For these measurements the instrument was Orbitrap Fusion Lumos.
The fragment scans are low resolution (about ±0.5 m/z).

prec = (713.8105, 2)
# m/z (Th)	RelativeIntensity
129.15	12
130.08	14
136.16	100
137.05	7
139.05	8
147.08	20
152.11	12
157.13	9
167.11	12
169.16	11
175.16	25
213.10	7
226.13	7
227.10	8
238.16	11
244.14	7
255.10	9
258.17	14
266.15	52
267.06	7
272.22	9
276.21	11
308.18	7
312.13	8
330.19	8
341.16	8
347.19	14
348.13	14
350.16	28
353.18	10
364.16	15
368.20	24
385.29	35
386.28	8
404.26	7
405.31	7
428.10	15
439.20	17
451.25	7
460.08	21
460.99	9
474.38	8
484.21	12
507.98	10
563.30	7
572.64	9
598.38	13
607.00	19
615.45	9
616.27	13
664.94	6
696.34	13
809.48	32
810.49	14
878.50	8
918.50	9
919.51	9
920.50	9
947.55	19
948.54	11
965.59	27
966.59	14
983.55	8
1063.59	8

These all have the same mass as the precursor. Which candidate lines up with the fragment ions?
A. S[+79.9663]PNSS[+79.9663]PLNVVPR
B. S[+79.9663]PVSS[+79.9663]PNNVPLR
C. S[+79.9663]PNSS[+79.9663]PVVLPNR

B; S[+79.9663]PVSS[+79.9663]PNNVPLR.

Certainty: almost certain, 98%
Fragment matches: 175.16 is y1; 385.29 is y3; 484.21 is y4; 598.38 is y5; 809.48 is y7; 1063.59 is y9; 364.16 is b3; 451.25 is b4; 157.13 is y1-18; 878.50 is y8-98; 965.59 is y9-98; 167.11 is b2-98; 266.15 is b3-98; 353.18 is b4-98; 386.28 is y3+i; 810.49 is y7+i; 966.59 is y9-98+i